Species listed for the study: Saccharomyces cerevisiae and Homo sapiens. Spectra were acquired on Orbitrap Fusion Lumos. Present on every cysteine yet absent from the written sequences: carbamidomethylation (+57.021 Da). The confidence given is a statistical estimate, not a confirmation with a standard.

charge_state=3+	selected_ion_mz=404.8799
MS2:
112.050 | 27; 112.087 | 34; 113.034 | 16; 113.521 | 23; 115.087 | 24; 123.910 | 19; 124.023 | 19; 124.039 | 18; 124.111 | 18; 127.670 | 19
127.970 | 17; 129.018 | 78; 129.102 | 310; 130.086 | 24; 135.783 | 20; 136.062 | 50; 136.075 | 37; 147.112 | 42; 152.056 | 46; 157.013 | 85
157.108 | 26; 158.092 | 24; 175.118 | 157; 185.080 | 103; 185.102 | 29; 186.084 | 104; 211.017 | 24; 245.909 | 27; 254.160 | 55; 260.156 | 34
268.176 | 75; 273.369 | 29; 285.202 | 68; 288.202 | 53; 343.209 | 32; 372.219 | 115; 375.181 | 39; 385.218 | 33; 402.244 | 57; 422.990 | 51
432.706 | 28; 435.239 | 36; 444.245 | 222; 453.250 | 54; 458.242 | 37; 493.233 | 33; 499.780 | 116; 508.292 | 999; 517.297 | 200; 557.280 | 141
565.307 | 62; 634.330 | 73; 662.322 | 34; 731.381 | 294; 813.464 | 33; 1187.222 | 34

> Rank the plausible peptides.
VKRPS[+79.9663]YNIR - 99%

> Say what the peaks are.
mz,ion
112.087,immonium R-NH3
136.075,immonium Y
157.108,y1-H2O+
158.092,y1-NH3+
175.118,y1+
254.160,int. RP
285.202,int. KR
288.202,y2+
372.219,precursor-H3PO4+++
385.218,y3-NH3+
402.244,y3+
444.245,y7-H3PO4++
493.233,y7++
508.292,y8-H3PO4++
557.280,y8++
565.307,y4+
634.330,y5-H3PO4+
731.381,y6-H3PO4+

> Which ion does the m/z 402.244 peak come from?
The identity of the m/z 402.244 peak is y3+: the last 3 residues (NIR), charge 1+.